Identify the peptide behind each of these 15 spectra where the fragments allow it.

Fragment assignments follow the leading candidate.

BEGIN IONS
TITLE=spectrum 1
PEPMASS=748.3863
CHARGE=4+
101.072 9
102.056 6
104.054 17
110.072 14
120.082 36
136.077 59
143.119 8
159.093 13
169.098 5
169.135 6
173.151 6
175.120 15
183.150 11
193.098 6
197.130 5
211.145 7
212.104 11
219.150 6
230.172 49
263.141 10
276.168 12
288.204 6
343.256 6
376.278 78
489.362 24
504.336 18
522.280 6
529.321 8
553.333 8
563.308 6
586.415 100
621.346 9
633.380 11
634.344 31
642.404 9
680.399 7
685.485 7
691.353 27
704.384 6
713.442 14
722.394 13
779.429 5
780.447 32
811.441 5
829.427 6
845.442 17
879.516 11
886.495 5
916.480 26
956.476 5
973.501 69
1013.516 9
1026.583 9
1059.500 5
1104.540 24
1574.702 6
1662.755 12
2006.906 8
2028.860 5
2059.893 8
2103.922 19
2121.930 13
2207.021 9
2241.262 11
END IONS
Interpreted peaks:
| m/z | ion |
|---|---|
| 376.278 | y1 |
| 489.362 | y2 |
| 586.415 | y3 |
| 685.485 | y4 |
| 522.280 | b2 |
| 621.346 | b3 |
| 722.394 | b4 |
| 1013.516 | b6 |
| 1662.755 | b12 |
| 2121.930 | b16 |
| 704.384 | b4-18 |
| 2103.922 | b16-18 |
| 101.072 | imm Q |
| 102.056 | imm E |
| 136.077 | imm Y |
| 159.093 | imm W |
| 230.172 | cleaved tag |
Putative peptide: [+229.1629]-YEVTYQPTNIADEGWSIAVPLK[+229.1629], carrying a calcium ion in place of two protons (+37.947 Da) at an undetermined site
ID confidence: low, 40%

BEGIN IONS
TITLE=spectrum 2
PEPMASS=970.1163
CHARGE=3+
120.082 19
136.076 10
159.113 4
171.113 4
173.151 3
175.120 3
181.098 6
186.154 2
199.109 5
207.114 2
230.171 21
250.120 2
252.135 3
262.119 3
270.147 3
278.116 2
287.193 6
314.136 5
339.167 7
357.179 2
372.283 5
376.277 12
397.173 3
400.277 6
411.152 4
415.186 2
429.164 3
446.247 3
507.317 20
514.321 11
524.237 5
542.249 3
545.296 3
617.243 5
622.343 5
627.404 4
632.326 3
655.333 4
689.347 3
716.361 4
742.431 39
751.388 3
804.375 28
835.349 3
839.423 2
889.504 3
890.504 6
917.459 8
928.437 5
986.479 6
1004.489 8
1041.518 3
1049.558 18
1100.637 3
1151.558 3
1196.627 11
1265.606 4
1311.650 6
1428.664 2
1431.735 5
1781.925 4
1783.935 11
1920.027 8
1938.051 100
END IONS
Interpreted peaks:
| m/z | ion |
|---|---|
| 545.296 | y6 |
| 446.247 | b2 |
| 632.326 | b3 |
| 689.347 | b4 |
| 804.375 | b5 |
| 917.459 | b6 |
| 1004.489 | b7 |
| 1151.558 | b8 |
| 1265.606 | b9 |
| 1428.664 | b10 |
| 171.113 | y2-18 |
| 986.479 | b7-18 |
| 120.082 | imm F |
| 136.076 | imm Y |
| 230.171 | cleaved tag |
Putative peptide: [+229.1629]-DTWGDISFNYTPTDTSDFAPTASVA
ID confidence: high, 90%

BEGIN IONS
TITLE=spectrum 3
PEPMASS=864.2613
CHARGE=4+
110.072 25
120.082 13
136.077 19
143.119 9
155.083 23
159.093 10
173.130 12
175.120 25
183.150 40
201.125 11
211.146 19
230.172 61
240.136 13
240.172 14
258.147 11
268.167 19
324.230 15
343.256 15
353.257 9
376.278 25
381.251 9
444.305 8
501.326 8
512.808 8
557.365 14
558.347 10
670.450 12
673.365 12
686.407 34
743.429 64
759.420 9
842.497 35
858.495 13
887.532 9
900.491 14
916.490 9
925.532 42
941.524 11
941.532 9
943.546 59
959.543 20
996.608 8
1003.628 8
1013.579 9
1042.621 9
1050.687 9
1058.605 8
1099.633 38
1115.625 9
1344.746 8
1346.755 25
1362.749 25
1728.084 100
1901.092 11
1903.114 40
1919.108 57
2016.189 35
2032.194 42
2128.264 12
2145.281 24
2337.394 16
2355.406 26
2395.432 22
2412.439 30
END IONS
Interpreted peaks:
| m/z | ion |
|---|---|
| 175.120 | y1 |
| 673.365 | y6 |
| 900.491 | y8 |
| 1013.579 | y9 |
| 1362.749 | y12 |
| 1919.108 | y16 |
| 2032.194 | y17 |
| 2145.281 | y18 |
| 2355.406 | y20 |
| 2412.439 | y21 |
| 343.256 | b1 |
| 444.305 | b2 |
| 501.326 | b3 |
| 558.347 | b4 |
| 686.407 | b5 |
| 743.429 | b6 |
| 842.497 | b7 |
| 943.546 | b8 |
| 1042.621 | b9 |
| 1099.633 | b10 |
| 1344.746 | y12-18 |
| 1901.092 | y16-18 |
| 2128.264 | y18-17 |
| 2337.394 | y20-18 |
| 2395.432 | y21-17 |
| 925.532 | b8-18 |
| 155.083 | int GP |
| 173.130 | int VT-28 |
| 183.150 | int PI-28 |
| 201.125 | int VT |
| 211.146 | int PI |
| 240.136 | int GVT-18 |
| 258.147 | int GVT |
| 268.167 | int GPI |
| 324.230 | int PIL |
| 381.251 | int GPIL |
| 557.365 | int GAAK[+229.1629] |
| 110.072 | imm H |
| 230.172 | cleaved tag |
Putative peptide: [+229.1629]-ITGGQGVTVGPILLGAAK[+229.1629]P[+15.9949]VHILNPQATTR
ID confidence: very low, 35%
Other contenders: [+229.1629]-ITGGQGVTVGPILLGAAK[+229.1629]PVH[+15.9949]ILNPQATTR (very low, 35%)

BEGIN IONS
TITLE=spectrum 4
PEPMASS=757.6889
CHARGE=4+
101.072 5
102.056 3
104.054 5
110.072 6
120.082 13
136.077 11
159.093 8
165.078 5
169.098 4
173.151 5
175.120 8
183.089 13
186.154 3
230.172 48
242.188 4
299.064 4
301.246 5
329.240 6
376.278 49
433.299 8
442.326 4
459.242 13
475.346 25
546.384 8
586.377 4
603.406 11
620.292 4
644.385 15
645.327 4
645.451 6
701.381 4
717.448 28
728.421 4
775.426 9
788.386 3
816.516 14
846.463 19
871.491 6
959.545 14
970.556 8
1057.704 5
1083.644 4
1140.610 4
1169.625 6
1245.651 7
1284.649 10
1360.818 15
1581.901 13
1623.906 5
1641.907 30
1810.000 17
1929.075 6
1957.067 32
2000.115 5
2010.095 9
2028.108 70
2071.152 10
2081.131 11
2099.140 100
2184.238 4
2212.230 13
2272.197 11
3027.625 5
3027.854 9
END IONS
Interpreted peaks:
| m/z | ion |
|---|---|
| 376.278 | y1 |
| 433.299 | y2 |
| 546.384 | y3 |
| 717.448 | b6(2+) |
| 644.385 | b11(3+) |
| 101.072 | imm Q |
| 110.072 | imm H |
| 120.082 | imm F |
| 230.172 | cleaved tag |
Putative peptide: [+229.1629]-K[+229.1629]DNP[+15.9949]K[+229.1629]FAQAINHALDDLGK[+229.1629]
ID confidence: very low, 35%

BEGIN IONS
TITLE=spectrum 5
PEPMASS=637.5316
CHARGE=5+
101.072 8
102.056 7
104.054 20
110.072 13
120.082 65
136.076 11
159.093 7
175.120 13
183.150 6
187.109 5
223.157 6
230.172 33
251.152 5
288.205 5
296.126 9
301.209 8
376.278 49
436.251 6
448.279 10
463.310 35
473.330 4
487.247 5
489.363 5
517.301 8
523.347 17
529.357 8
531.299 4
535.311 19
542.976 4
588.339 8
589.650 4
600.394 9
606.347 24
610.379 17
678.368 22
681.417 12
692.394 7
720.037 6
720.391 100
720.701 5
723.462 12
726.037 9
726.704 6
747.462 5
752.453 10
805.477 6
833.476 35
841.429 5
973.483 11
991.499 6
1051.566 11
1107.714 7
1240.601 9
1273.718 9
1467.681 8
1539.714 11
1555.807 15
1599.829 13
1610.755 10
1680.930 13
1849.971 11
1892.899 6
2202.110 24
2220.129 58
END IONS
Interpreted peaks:
| m/z | ion |
|---|---|
| 376.278 | y1 |
| 463.310 | y2 |
| 610.379 | y3 |
| 681.417 | y4 |
| 752.453 | y5 |
| 1599.829 | y13 |
| 1849.971 | y15 |
| 2220.129 | y19 |
| 301.209 | b1 |
| 448.279 | b2 |
| 535.311 | b3 |
| 606.347 | b4 |
| 720.391 | b5 |
| 833.476 | b6 |
| 841.429 | b14(2+) |
| 2202.110 | y19-18 |
| 517.301 | b3-18 |
| 588.339 | b4-18 |
| 692.394 | a5 |
| 805.477 | a6 |
| 223.157 | int HL-28 |
| 251.152 | int HL |
| 104.054 | imm M |
| 110.072 | imm H |
| 120.082 | imm F |
| 230.172 | cleaved tag |
Putative peptide: [+229.1629]-AFSANLMPGTDHLPATLNIAEAAFSK[+229.1629], carrying a potassium ion in place of a proton (+37.956 Da) at an undetermined site
ID confidence: high, 90%

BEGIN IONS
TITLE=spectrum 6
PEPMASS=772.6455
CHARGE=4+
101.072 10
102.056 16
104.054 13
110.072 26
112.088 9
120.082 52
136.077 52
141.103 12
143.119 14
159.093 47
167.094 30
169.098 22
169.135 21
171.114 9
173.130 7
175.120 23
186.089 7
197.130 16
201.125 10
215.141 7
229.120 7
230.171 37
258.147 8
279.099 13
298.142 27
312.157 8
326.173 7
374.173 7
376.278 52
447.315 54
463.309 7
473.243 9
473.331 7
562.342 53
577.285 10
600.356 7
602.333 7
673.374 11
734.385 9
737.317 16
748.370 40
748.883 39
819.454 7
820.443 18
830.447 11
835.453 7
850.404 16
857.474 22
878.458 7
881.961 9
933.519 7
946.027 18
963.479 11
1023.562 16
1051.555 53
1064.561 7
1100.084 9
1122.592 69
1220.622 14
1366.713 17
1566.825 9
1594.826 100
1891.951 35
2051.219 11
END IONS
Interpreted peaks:
| m/z | ion |
|---|---|
| 376.278 | y1 |
| 447.315 | y2 |
| 562.342 | y3 |
| 819.454 | y5 |
| 600.356 | b4 |
| 857.474 | b6 |
| 1051.555 | b7 |
| 1122.592 | b8 |
| 1366.713 | b10 |
| 1594.826 | b12 |
| 881.961 | b14(2+) |
| 1891.951 | b15 |
| 1023.562 | a7 |
| 1566.825 | a12 |
| 141.103 | int AP-28 |
| 143.119 | int LG-28 |
| 169.098 | int AP |
| 169.135 | int VP-28 |
| 171.114 | int LG |
| 197.130 | int VP |
| 201.125 | int EV-28 |
| 229.120 | int EV |
| 279.099 | int YD |
| 298.142 | int PAE |
| 326.173 | int EVP |
| 374.173 | int PFE |
| 473.243 | int PFEV |
| 102.056 | imm E |
| 110.072 | imm H |
| 120.082 | imm F |
| 136.077 | imm Y |
| 159.093 | imm W |
| 230.171 | cleaved tag |
Putative peptide: [+229.1629]-EALGWAH[+57.0215]APFEVPAEVYDAWDAK[+229.1629]
ID confidence: high, 90%

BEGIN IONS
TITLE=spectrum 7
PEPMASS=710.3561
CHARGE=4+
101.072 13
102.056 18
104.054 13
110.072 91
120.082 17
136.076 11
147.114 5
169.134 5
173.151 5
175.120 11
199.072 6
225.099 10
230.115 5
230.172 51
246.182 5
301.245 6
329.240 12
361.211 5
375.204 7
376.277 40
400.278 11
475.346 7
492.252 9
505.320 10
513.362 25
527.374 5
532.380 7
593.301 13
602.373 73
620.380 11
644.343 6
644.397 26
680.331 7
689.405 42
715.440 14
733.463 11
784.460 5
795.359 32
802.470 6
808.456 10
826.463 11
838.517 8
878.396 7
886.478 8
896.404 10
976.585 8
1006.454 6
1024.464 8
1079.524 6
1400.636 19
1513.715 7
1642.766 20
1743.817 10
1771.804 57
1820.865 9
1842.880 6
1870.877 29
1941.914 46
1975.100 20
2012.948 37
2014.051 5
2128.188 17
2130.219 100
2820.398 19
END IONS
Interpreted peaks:
| m/z | ion |
|---|---|
| 376.277 | y1 |
| 505.320 | y2 |
| 602.373 | y3 |
| 689.405 | y4 |
| 826.463 | y5 |
| 1820.865 | y15 |
| 329.240 | b1 |
| 400.278 | b2 |
| 513.362 | b3 |
| 644.397 | b4 |
| 715.440 | b5 |
| 802.470 | b6 |
| 1400.636 | b12 |
| 1513.715 | b13 |
| 1642.766 | b14 |
| 1771.804 | b15 |
| 1870.877 | b16 |
| 1941.914 | b17 |
| 2012.948 | b18 |
| 808.456 | y5-18 |
| 784.460 | b6-18 |
| 301.245 | a1 |
| 1743.817 | a15 |
| 1842.880 | a16 |
| 225.099 | int HS |
| 102.056 | imm E |
| 104.054 | imm M |
| 110.072 | imm H |
| 230.172 | cleaved tag |
Putative peptide: [+229.1629]-VALMASSEGGMDIEEVAAHSPEK[+229.1629] + a sodium ion in place of a proton (+21.982 Da) (site open)
ID confidence: high, 90%

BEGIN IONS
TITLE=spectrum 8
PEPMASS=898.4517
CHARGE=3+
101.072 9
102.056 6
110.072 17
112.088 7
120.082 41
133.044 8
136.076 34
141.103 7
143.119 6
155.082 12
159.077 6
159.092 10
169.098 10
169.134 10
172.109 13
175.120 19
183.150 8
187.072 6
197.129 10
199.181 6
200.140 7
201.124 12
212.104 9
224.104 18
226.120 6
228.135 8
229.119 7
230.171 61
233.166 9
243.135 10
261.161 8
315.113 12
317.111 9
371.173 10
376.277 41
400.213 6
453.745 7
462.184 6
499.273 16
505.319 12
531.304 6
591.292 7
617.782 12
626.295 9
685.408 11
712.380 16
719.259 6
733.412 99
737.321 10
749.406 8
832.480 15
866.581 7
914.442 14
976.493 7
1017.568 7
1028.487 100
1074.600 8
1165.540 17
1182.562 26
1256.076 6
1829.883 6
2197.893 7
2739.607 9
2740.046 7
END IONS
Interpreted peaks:
| m/z | ion |
|---|---|
| 376.277 | y1 |
| 505.319 | y2 |
| 733.412 | y4 |
| 832.480 | y5 |
| 1074.600 | y7 |
| 499.273 | b3 |
| 712.380 | b6 |
| 914.442 | b8 |
| 1028.487 | b9 |
| 317.111 | int SDN |
| 102.056 | imm E |
| 120.082 | imm F |
| 133.044 | imm C(cam) |
| 230.171 | cleaved tag |
Putative peptide: [+229.1629]-GPDGGVSDNP[+15.9949]GC[+57.0215]FLEIVPMEK[+229.1629] selected as M+1
ID confidence: high, 90%

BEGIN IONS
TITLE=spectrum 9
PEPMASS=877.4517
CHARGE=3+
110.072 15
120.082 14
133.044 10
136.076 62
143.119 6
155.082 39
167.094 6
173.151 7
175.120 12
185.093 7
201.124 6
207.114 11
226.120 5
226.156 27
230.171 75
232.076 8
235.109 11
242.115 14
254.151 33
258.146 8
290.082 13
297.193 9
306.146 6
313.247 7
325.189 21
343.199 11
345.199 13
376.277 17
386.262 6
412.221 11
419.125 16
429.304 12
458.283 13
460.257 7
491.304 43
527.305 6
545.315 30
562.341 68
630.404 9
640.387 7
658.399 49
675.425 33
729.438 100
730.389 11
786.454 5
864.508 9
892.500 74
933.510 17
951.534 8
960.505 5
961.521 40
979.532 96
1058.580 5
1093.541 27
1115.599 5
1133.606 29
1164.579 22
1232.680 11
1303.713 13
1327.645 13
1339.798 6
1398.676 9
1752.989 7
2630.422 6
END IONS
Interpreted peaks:
| m/z | ion |
|---|---|
| 491.304 | y2 |
| 562.341 | y3 |
| 675.425 | y4 |
| 933.510 | y6 |
| 1093.541 | y7 |
| 1164.579 | y8 |
| 1327.645 | y9 |
| 1398.676 | y10 |
| 345.199 | b1 |
| 458.283 | b2 |
| 545.315 | b3 |
| 658.399 | b4 |
| 729.438 | b5 |
| 892.500 | b6 |
| 979.532 | b7 |
| 1133.606 | b9 |
| 1232.680 | b10 |
| 1303.713 | b11 |
| 786.454 | y5-18 |
| 527.305 | b3-18 |
| 640.387 | b4-18 |
| 961.521 | b7-18 |
| 1058.580 | b8-18 |
| 1115.599 | b9-18 |
| 630.404 | a4 |
| 864.508 | a6 |
| 951.534 | a7 |
| 155.082 | int PG |
| 185.093 | int SP |
| 201.124 | int LS |
| 207.114 | int AY-28 |
| 232.076 | int AC[+57.0215] |
| 235.109 | int AY |
| 242.115 | int SPG |
| 254.151 | int PGV |
| 290.082 | int C[+57.0215]E |
| 306.146 | int AYA |
| 325.189 | int PGVA |
| 419.125 | int C[+57.0215]EE |
| 429.304 | int AK[+229.1629] |
| 133.044 | imm C(cam) |
| 136.076 | imm Y |
| 230.171 | cleaved tag |
Putative peptide: [+229.1629]-DLSLAYSPGVAYAC[+57.0215]EEIAK[+229.1629]D
ID confidence: very high, 99%

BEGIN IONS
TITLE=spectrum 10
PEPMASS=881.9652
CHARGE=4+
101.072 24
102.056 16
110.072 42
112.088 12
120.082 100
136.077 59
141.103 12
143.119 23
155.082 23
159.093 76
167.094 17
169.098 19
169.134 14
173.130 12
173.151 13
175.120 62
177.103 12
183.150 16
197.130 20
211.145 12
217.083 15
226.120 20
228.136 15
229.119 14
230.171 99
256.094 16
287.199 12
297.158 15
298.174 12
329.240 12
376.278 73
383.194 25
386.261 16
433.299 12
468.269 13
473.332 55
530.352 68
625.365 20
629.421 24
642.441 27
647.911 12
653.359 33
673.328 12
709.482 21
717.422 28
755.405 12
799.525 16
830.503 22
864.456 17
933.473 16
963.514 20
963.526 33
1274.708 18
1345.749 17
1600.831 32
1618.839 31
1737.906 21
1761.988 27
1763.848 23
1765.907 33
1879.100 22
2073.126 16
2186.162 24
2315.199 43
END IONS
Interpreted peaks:
| m/z | ion |
|---|---|
| 376.278 | y1 |
| 473.332 | y2 |
| 530.352 | y3 |
| 629.421 | y4 |
| 799.525 | y6 |
| 653.359 | b4 |
| 864.456 | b6 |
| 963.526 | b7 |
| 1274.708 | b10 |
| 1345.749 | b11 |
| 1618.839 | b14 |
| 1765.907 | b15 |
| 1600.831 | b14-18 |
| 625.365 | a4 |
| 155.082 | int PG |
| 169.134 | int VP-28 |
| 197.130 | int VP |
| 217.083 | int ES |
| 229.119 | int LD |
| 383.194 | int PGLD |
| 102.056 | imm E |
| 110.072 | imm H |
| 120.082 | imm F |
| 136.077 | imm Y |
| 159.093 | imm W |
| 230.171 | cleaved tag |
Putative peptide: [+229.1629]-AASH[+57.0215]PNVPTLAESGFPGLDAASWYGLVGPK[+229.1629]
ID confidence: very low, 35%

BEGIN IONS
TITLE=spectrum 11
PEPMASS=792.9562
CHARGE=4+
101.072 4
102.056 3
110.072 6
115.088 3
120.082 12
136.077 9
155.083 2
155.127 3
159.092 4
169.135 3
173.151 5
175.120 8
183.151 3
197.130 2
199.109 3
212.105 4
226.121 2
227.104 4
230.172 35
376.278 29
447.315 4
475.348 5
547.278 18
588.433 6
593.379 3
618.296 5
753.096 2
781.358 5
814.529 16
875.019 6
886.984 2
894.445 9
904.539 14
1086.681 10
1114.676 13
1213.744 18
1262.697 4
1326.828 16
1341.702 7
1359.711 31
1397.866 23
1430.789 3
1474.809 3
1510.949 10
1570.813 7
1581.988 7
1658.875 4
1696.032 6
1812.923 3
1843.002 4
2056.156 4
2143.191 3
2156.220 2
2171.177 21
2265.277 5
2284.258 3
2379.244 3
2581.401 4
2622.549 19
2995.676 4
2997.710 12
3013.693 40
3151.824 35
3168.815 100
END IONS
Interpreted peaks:
| m/z | ion |
|---|---|
| 376.278 | y1 |
| 475.348 | y2 |
| 588.433 | y3 |
| 814.529 | y5 |
| 1262.697 | y9 |
| 1658.875 | y13 |
| 1843.002 | y15 |
| 2265.277 | y19 |
| 2622.549 | y20 |
| 547.278 | b3 |
| 904.539 | b4 |
| 1114.676 | b6 |
| 1213.744 | b7 |
| 1326.828 | b8 |
| 1397.866 | b9 |
| 1510.949 | b10 |
| 1581.988 | b11 |
| 1696.032 | b12 |
| 2171.177 | b16 |
| 2284.258 | b17 |
| 2581.401 | b20 |
| 1359.711 | y10-17 |
| 1570.813 | y12-17 |
| 1086.681 | a6 |
| 2143.191 | a16 |
| 3168.815 | precursor |
| 199.109 | int PE-28 |
| 212.105 | int NP |
| 227.104 | int PE |
| 102.056 | imm E |
| 230.172 | cleaved tag |
Putative peptide: [+229.1629]-MADK[+229.1629]PLVLALANPNPEIAPELVK[+229.1629] plus a calcium ion in place of two protons (+37.947 Da), site not determined
ID confidence: high, 90%

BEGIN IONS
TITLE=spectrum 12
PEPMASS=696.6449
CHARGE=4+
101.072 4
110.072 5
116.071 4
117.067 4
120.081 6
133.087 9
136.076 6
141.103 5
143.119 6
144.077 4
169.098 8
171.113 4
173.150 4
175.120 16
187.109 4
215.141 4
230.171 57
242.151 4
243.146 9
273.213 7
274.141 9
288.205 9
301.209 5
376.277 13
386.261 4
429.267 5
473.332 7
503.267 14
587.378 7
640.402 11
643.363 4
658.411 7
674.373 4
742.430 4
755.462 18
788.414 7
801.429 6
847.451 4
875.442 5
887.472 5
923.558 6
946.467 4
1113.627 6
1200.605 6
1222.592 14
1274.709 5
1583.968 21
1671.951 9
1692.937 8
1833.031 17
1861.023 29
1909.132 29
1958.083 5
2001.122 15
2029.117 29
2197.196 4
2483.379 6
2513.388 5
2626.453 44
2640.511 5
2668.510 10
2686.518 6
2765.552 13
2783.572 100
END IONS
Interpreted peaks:
| m/z | ion |
|---|---|
| 116.071 | y1 |
| 473.332 | y2 |
| 587.378 | y3 |
| 658.411 | y4 |
| 755.462 | y5 |
| 923.558 | y7 |
| 1909.132 | y14 |
| 2483.379 | y22 |
| 301.209 | b1 |
| 429.267 | b3 |
| 674.373 | b6 |
| 788.414 | b8 |
| 875.442 | b9 |
| 1222.592 | b12 |
| 1692.937 | b14 |
| 1861.023 | b16 |
| 1958.083 | b17 |
| 2029.117 | b18 |
| 2197.196 | b20 |
| 2668.510 | b22 |
| 640.402 | y4-18 |
| 273.213 | a1 |
| 847.451 | a9 |
| 1833.031 | a16 |
| 2001.122 | a18 |
| 2640.511 | a22 |
| 2783.572 | precursor |
| 230.171 | cleaved tag |
Putative peptide: [+229.1629]-AGATGSGGSPLDLK[+229.1629]PAPAPANK[+229.1629]P plus a sodium ion in place of a proton (+21.982 Da), site not determined
ID confidence: high, 90%

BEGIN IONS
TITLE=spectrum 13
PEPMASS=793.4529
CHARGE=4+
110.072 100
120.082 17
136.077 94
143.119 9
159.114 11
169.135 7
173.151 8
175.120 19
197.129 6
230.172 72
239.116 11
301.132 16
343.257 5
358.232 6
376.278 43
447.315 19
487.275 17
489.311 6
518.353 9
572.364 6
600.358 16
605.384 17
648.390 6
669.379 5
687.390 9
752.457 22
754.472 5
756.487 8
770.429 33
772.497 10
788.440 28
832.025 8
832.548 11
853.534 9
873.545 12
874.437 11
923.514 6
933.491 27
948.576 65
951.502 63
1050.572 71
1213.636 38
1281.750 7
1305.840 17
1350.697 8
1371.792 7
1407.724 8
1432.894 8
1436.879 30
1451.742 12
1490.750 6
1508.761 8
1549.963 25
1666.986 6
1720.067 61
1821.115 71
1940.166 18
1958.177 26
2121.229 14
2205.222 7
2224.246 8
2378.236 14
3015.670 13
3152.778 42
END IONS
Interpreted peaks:
| m/z | ion |
|---|---|
| 376.278 | y1 |
| 447.315 | y2 |
| 518.353 | y3 |
| 605.384 | y4 |
| 752.457 | y5 |
| 948.576 | y7 |
| 1305.840 | y8 |
| 1436.879 | y9 |
| 1549.963 | y10 |
| 832.025 | y11(2+) |
| 1720.067 | y12 |
| 1821.115 | y13 |
| 1958.177 | y14 |
| 2121.229 | y15 |
| 358.232 | b1 |
| 487.275 | b2 |
| 600.358 | b3 |
| 687.390 | b4 |
| 788.440 | b5 |
| 951.502 | b6 |
| 1050.572 | b7 |
| 1213.636 | b8 |
| 1350.697 | b9 |
| 1451.742 | b10 |
| 1508.761 | b11 |
| 933.491 | b14(2+) |
| 1940.166 | y14-18 |
| 669.379 | b4-18 |
| 770.429 | b5-18 |
| 1490.750 | b11-18 |
| 2205.222 | b15-18 |
| 572.364 | a3 |
| 923.514 | a6 |
| 169.135 | int PV-28 |
| 197.129 | int PV |
| 239.116 | int HT |
| 301.132 | int YH |
| 489.311 | int MK[+229.1629] |
| 110.072 | imm H |
| 120.082 | imm F |
| 136.077 | imm Y |
| 230.172 | cleaved tag |
Putative peptide: [+229.1629]-QQ[+0.9840]LSTYVYHTGLIMK[+229.1629]PVFSAAK[+229.1629]
ID confidence: high, 95%

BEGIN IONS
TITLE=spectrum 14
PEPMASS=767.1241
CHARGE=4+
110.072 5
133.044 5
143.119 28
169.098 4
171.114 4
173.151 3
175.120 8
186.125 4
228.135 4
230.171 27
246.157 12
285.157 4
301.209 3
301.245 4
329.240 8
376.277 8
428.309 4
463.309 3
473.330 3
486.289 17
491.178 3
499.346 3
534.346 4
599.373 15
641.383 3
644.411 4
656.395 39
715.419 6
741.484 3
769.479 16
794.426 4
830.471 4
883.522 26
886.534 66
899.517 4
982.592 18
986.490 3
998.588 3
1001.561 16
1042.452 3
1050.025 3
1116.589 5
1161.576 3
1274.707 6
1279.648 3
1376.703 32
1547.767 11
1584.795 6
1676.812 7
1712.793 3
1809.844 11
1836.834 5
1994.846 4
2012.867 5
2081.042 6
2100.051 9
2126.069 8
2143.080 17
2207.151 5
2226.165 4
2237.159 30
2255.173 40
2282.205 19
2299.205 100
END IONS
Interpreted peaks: nothing assigned
Putative peptide: no confident match

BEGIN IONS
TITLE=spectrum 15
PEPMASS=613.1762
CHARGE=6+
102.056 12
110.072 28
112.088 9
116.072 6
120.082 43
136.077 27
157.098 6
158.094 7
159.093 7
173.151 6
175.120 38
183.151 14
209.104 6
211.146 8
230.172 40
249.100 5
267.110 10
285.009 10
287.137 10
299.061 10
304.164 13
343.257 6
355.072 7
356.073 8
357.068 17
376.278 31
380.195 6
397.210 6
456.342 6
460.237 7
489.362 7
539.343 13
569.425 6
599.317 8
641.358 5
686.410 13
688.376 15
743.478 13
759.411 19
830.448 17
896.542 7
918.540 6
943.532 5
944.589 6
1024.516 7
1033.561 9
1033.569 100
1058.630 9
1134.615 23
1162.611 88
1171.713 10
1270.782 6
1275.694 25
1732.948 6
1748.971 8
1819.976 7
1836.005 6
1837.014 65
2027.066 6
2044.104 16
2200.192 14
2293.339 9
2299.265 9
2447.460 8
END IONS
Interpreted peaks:
| m/z | ion |
|---|---|
| 175.120 | y1 |
| 304.164 | y2 |
| 1024.516 | y8 |
| 1748.971 | y12 |
| 1836.005 | y13 |
| 2044.104 | y15 |
| 2200.192 | y17 |
| 2299.265 | y18 |
| 918.540 | b6 |
| 1033.561 | b7 |
| 1162.611 | b8 |
| 1275.694 | b9 |
| 158.094 | y1-17 |
| 287.137 | y2-17 |
| 2027.066 | y15-17 |
| 641.358 | b4-17 |
| 1134.615 | a8 |
| 1837.014 | precursor(2+) |
| 102.056 | imm E |
| 110.072 | imm H |
| 112.088 | imm R-17 |
| 120.082 | imm F |
| 230.172 | cleaved tag |
Putative peptide: [+229.1629]-RASNIFDELVVGVAHSPNK[+229.1629]RPFFSLEER selected as M+1
ID confidence: high, 90%

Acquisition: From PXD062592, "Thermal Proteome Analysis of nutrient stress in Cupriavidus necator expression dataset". The sample under study is from Cupriavidus necator H16. Proteins were cut into peptides with trypsin. Which instrument? Q Exactive. Peaks come from MaxQuant's processed lists, in which most multiply charged fragments are given as 1+.